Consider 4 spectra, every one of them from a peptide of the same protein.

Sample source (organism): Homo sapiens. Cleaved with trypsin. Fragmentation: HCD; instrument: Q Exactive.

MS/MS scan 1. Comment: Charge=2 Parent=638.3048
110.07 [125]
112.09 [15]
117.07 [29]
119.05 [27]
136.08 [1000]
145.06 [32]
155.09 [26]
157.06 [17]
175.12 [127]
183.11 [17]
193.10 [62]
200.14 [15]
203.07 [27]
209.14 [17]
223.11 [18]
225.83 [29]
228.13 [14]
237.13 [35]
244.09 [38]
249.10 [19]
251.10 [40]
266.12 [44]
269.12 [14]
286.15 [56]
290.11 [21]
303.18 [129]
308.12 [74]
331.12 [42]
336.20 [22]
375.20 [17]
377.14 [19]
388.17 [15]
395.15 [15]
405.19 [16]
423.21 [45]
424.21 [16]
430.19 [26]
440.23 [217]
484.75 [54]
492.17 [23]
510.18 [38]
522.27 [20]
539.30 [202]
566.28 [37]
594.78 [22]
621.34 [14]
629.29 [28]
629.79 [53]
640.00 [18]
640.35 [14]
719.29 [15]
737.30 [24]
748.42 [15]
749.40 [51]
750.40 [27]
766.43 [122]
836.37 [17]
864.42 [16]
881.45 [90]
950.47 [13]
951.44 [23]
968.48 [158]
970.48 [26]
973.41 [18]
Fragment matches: [(175.12, "y1"), (303.18, "y2"), (440.23, "y3"), (539.30, "y4"), (766.43, "y6"), (881.45, "y7"), (968.48, "y8"), (484.75, "y8²⁺"), (566.28, "y9²⁺"), (145.06, "b2"), (308.12, "b3"), (395.15, "b4"), (510.18, "b5"), (836.37, "b8"), (286.15, "y2-NH3"), (423.21, "y3-NH3"), (621.34, "y5-NH3"), (749.40, "y6-NH3"), (375.20, "y6-NH3²⁺"), (950.47, "y8-H2O"), (290.11, "b3-H2O"), (377.14, "b4-H2O"), (492.17, "b5-H2O"), (719.29, "b7-H2O"), (117.07, "a2"), (629.29, "parent-H2O²⁺"), (629.79, "parent-NH3²⁺"), (200.14, "int QV-CO"), (203.07, "int SD"), (209.14, "int VH-CO"), (223.11, "int YS-CO"), (228.13, "int QV"), (237.13, "int VH"), (244.09, "int DQ"), (251.10, "int YS"), (266.12, "int HQ"), (331.12, "int SDQ"), (336.20, "int VVH"), (110.07, "immonium H"), (112.09, "immonium R-NH3"), (136.08, "immonium Y")]
ID: SGYSDQVVHQR
Match probability: 0.99

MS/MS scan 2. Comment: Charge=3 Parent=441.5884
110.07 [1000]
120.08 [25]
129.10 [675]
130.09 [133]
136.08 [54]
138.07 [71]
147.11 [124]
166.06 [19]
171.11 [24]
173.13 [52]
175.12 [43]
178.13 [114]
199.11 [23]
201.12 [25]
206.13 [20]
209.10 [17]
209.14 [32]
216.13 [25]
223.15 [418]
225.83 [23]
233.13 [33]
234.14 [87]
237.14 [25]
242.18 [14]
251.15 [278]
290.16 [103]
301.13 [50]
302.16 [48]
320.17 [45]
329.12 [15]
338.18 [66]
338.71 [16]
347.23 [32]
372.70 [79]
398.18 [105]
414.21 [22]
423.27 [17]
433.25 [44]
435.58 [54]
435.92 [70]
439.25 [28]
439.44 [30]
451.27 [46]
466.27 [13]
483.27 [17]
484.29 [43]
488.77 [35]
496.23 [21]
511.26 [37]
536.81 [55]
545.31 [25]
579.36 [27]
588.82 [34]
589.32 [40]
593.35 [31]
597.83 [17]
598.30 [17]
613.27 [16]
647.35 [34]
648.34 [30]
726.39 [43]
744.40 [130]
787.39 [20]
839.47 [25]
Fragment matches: [(147.11, "y1"), (234.14, "y2"), (347.23, "y3"), (484.29, "y4"), (647.35, "y5"), (744.40, "y6"), (372.70, "y6²⁺"), (536.81, "y9²⁺"), (593.35, "y10²⁺"), (251.15, "b2"), (338.18, "b3"), (451.27, "b4"), (579.36, "b5"), (338.71, "b6²⁺"), (839.47, "b7"), (488.77, "b8²⁺"), (545.31, "b9²⁺"), (588.82, "b10²⁺"), (129.10, "y1-H2O"), (130.09, "y1-NH3"), (216.13, "y2-H2O"), (466.27, "y4-H2O"), (726.39, "y6-H2O"), (320.17, "b3-H2O"), (433.25, "b4-H2O"), (223.15, "a2"), (423.27, "a4"), (435.58, "parent-H2O³⁺"), (435.92, "parent-NH3³⁺"), (173.13, "int IS-CO"), (201.12, "int IS"), (242.18, "int LK"), (301.13, "int YH"), (398.18, "int PYH"), (414.21, "int YHI"), (511.26, "int PYHI"), (110.07, "immonium H"), (136.08, "immonium Y")]
ID: HISLKPYHISK
Match probability: 0.99

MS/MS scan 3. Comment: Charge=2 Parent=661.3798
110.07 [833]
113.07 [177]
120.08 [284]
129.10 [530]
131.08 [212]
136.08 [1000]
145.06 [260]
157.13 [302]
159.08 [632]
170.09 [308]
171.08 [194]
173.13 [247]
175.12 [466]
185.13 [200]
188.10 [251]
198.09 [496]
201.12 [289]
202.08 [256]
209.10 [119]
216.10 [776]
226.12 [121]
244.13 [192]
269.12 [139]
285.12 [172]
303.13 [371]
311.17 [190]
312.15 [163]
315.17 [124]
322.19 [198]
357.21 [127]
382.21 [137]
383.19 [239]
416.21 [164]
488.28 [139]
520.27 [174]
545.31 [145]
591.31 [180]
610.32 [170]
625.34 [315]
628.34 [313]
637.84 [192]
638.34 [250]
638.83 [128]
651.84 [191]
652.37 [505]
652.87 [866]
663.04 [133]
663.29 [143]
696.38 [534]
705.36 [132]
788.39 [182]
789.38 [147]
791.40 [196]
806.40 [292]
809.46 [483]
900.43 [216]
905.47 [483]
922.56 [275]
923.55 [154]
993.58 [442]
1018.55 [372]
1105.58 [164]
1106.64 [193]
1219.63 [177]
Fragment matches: [(175.12, "y1"), (488.28, "y4"), (625.34, "y5"), (696.38, "y6"), (809.46, "y7"), (993.58, "y9"), (216.10, "b2"), (198.09, "b2-H2O"), (311.17, "b3-H2O"), (312.15, "b3-NH3"), (382.21, "b4-H2O"), (383.19, "b4-NH3"), (188.10, "a2"), (652.87, "parent-NH3²⁺"), (322.19, "int LAH"), (110.07, "immonium H")]
ID: QSIALLAHLAER
Match probability: 0.99

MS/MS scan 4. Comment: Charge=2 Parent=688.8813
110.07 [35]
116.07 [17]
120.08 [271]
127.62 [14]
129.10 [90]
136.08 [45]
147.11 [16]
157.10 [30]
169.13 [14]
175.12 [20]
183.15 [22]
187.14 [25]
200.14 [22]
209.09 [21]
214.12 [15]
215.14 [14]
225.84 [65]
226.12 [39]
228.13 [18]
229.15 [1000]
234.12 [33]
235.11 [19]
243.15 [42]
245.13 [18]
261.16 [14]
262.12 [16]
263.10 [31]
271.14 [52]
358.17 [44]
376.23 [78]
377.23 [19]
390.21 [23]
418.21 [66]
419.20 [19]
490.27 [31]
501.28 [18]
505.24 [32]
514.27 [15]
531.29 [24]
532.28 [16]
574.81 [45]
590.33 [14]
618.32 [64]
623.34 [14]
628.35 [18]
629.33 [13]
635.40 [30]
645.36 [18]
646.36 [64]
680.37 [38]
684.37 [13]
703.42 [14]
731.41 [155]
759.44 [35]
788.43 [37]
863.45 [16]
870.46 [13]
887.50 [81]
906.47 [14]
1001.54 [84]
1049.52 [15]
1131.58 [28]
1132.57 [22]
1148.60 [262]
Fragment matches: [(229.15, "y2"), (490.27, "y4"), (646.36, "y6"), (759.44, "y7"), (243.15, "b2"), (358.17, "b3"), (505.24, "b4"), (618.32, "b5"), (731.41, "b6"), (788.43, "b7"), (887.50, "b8"), (1001.54, "b9"), (501.28, "b9²⁺"), (1148.60, "b10"), (574.81, "b10²⁺"), (623.34, "b11²⁺"), (629.33, "y6-NH3"), (226.12, "b2-NH3"), (1131.58, "b10-NH3"), (590.33, "a5"), (703.42, "a6"), (680.37, "parent-NH3²⁺"), (129.10, "int GV-CO"), (157.10, "int GV"), (214.12, "int VN"), (234.12, "int NF-CO"), (235.11, "int DF-CO"), (245.13, "int FP"), (261.16, "int FL"), (262.12, "int NF"), (263.10, "int DF"), (271.14, "int GVN"), (418.21, "int GVNF"), (120.08, "immonium F")]
ID: NKDFLLGVNFPL
Match probability: 0.99

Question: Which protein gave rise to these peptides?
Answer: Chromatin-remodeling ATPase INO80 (INO80, Q9ULG1).